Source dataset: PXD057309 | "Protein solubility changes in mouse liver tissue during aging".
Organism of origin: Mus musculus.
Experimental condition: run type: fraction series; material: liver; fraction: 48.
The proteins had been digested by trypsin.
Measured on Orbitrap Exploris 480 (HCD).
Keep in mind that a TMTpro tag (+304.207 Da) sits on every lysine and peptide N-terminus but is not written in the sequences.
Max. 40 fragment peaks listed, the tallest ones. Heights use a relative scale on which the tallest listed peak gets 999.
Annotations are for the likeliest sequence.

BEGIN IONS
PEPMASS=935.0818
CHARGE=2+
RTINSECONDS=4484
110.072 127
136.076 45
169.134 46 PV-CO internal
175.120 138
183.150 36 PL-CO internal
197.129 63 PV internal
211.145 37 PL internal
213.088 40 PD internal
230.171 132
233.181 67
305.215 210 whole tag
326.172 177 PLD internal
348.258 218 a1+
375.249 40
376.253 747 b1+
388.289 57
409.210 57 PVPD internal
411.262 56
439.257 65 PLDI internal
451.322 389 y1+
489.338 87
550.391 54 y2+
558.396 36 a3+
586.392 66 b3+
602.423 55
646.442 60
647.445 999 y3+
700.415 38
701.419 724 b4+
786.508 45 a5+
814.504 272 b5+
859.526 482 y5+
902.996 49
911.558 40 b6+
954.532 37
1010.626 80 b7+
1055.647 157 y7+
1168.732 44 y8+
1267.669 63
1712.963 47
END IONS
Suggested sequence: APLDIPVPDPVK, probability 90%
Elemental formula: C75[13C]14H147N15[15N]4O23; Mass error: +11.9 ppm; Explained intensity: 82%; Protein match: Proteasome activator complex subunit 1 (Psme1, P97371); Residues: 59-70; Organism: Mus musculus; Observed mass: 1868.149 Da; Order not fixed by the main ion series: P2-L3, P8-D9